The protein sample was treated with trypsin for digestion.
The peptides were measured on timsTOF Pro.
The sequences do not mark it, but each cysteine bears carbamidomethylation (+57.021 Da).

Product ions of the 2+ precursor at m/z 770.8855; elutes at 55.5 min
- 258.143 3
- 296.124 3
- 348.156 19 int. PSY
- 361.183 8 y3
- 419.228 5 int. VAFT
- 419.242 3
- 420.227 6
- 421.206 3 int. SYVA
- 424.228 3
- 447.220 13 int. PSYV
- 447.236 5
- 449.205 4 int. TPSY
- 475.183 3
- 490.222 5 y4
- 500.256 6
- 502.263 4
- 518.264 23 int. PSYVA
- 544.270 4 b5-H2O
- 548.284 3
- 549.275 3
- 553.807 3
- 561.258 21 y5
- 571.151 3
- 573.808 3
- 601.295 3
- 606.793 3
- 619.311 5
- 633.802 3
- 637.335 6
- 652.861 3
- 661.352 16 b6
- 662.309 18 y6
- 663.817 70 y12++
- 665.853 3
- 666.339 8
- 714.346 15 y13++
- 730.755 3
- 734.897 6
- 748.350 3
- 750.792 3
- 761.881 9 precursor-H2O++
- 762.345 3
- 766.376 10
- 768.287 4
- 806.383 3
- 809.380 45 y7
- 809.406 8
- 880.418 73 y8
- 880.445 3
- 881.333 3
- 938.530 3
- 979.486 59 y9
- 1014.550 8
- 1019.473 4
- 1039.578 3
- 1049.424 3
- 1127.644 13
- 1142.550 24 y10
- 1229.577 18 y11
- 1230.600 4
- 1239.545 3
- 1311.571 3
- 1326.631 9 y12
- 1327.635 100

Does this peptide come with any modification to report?
None.

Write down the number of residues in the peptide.
14 residues long.

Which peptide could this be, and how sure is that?
- ITPSYVAFTAEGER (secure, 99%)

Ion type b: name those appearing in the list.
b6.

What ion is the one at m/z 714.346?
The ion observed at m/z 714.346 is y13++. It represents the last 13 residues (TPSYVAFTAEGER), charge 2+.

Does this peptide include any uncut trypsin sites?
No missed cleavages.

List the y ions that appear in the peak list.
y3, y4, y5, y6, y7, y8, y9, y10, y11, y12 and y13.